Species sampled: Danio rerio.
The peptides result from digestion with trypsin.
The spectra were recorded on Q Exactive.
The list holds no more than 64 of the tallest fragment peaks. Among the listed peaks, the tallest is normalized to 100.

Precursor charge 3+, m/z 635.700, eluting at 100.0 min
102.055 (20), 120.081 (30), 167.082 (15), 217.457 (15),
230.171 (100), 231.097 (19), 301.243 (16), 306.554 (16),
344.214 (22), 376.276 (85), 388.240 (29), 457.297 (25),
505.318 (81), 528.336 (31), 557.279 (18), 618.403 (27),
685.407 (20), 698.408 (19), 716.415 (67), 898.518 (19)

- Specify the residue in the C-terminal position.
  K = lysine.

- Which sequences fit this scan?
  {"[+229.1629]-NLASTVTEELLEK[+229.1629]": 0.99}

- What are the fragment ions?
  102.055: imm(E) | 230.171: tag ion | 231.097: TE internal | 344.214: b1 | 376.276: y1 | 457.297: b2 | 505.318: y2 | 528.336: b3 | 618.403: y3 | 698.408: b5-H2O | 716.415: b5 | 898.518: b7-H2O

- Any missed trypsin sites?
  Count: 0.

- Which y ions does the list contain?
  y1, y2 and y3.